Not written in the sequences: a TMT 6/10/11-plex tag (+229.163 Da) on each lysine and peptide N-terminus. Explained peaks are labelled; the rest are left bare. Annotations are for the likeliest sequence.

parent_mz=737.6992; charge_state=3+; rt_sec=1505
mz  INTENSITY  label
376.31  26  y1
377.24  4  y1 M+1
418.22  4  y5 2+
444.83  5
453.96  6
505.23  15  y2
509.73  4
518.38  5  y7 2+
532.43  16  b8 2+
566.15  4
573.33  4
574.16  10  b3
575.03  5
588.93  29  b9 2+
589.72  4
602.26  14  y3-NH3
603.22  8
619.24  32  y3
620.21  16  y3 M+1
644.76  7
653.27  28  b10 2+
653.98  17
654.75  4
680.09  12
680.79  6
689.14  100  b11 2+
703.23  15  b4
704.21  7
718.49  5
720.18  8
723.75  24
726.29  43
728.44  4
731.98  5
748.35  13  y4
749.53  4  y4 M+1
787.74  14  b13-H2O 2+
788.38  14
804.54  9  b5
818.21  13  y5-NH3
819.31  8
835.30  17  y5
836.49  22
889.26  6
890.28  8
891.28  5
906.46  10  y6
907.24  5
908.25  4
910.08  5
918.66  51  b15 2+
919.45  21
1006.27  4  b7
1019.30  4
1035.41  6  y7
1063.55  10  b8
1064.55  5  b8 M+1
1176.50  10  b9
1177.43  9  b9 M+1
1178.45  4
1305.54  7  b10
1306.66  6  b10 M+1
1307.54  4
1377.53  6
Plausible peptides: {"NMVETSDGLEASENEK": "almost certain, 99%"}
Mods: only the fixed ones
Theoretical neutral mass: 2210.0778 Da
Bond coverage: 12 of 15
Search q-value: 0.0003
Protein match: Selenocysteine insertion sequence-binding protein 2-like (SECISBP2L, Q93073)
Location: 880-895
Observed mass: 2210.076 Da

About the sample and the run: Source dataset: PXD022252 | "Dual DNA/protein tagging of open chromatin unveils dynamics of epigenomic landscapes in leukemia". Source organism: Homo sapiens. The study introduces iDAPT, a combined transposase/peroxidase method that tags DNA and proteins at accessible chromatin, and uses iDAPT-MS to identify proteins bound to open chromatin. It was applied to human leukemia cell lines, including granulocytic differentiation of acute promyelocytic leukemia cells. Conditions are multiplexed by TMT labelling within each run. Recorded for this sample: material: nuclear lysate; extract: streptavidin enrichment of biotin-tagged chromatin proteins. Peptides were generated by digestion with trypsin. Precursors were fragmented using CID; instrument: LTQ Orbitrap. Fragment masses are of low resolution, good to about 0.5 m/z.